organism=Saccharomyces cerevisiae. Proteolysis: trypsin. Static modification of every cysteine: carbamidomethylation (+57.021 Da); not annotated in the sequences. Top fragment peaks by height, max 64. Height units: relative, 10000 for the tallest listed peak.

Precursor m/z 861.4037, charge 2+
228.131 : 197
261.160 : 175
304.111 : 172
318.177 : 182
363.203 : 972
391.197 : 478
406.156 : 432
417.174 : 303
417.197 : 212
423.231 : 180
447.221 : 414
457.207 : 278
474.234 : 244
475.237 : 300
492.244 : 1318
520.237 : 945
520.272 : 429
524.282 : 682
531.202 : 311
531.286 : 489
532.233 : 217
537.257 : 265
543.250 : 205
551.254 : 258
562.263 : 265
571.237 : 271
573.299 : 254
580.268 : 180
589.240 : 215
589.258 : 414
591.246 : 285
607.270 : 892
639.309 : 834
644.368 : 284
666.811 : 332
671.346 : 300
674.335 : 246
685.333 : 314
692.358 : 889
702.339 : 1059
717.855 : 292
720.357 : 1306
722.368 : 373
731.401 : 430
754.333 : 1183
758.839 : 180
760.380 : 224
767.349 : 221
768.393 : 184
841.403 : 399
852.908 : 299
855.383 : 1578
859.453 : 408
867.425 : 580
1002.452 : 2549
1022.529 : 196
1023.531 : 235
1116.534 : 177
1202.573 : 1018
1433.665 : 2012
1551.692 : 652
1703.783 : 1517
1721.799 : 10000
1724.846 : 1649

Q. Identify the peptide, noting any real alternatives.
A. GLGYESLFTDDTTFR
Certainty: 0.99

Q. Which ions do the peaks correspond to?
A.
b3	228.131
a4	363.203
b4	391.197
y3	423.231
a5	492.244
b5	520.237
y4	524.282
b6-H2O	589.258
b6	607.270
y5	639.309
a7	692.358
b7-H2O	702.339
b7	720.357
y6	754.333
y13-H2O++	767.349
y7	855.383
b8	867.425
y8	1002.452
y10	1202.573
y13	1551.692
prec	1721.799

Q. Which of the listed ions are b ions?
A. b3, b4, b5, b6, b7 and b8.

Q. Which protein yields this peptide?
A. Protein PBN1 (PBN1, P25580), residues 348 to 362.